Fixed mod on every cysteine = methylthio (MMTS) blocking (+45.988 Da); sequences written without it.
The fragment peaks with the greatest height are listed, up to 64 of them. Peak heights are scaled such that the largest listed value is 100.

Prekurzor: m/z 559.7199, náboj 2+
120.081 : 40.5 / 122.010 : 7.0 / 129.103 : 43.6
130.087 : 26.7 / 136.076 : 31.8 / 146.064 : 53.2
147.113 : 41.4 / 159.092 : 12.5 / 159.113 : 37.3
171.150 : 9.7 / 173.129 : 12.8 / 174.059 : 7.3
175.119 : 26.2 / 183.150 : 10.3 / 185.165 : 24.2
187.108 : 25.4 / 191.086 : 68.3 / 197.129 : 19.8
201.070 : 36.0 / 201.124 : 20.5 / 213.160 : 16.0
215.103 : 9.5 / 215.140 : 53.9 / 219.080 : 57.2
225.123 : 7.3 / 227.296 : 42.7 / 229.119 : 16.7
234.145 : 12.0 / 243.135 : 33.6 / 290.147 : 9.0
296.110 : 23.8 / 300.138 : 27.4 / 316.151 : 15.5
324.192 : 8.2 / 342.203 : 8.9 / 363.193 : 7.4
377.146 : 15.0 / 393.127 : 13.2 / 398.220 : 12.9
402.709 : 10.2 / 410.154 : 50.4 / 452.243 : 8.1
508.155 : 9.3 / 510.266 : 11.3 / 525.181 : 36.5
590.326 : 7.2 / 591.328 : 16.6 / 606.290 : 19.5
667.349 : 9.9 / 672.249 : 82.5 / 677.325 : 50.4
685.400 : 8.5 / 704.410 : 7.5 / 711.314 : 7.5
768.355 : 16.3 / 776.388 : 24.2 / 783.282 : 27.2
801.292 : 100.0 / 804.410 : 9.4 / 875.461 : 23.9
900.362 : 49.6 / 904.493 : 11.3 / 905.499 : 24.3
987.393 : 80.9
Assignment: MSVEFDNCK
ID confidence: 99%
Runners-up: none found
Modified residues: only the fixed ones
Elemental formula: C45H71N11O16S3
Monoisotopic mass: 1117.4242 Da
Precursor error: +0.9 ppm
Explained intensity: 57%
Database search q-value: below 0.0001
Protein: Chaperonin 60 subunit beta 1, chloroplastic (CPN60B1, P21240)
Residues: 265-273
Precursor neutral mass: 1117.425 Da
Order not shown by the fragments: none
Peak assignments:
* 120.081 = F immonium
* 129.103 = y1-H2O
* 130.087 = y1-NH3
* 147.113 = y1
* 159.113 = internal SV-CO
* 187.108 = internal SV
* 191.086 = a2
* 201.070 = b2-H2O
* 201.124 = internal VE-CO
* 219.080 = b2
* 229.119 = internal VE
* 296.110 = y2
* 300.138 = b3-H2O
* 316.151 = internal SVE
* 377.146 = internal FDN
* 393.127 = y3-NH3
* 410.154 = y3
* 508.155 = y4-NH3
* 525.181 = y4
* 672.249 = y5
* 783.282 = y6-H2O
* 801.292 = y6
* 900.362 = y7
* 987.393 = y8

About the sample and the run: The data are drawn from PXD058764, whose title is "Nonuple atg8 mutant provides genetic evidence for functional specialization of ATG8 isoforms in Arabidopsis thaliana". Biological source: Arabidopsis thaliana. Sample conditions: strain: Col-0; material: seedlings, 7-day-old; extract: streptavidin pull-down of biotinylated proteins, on-bead trypsin digest. Proteolysis was carried out with trypsin. Instrument: Orbitrap Exploris 480; fragmentation: HCD.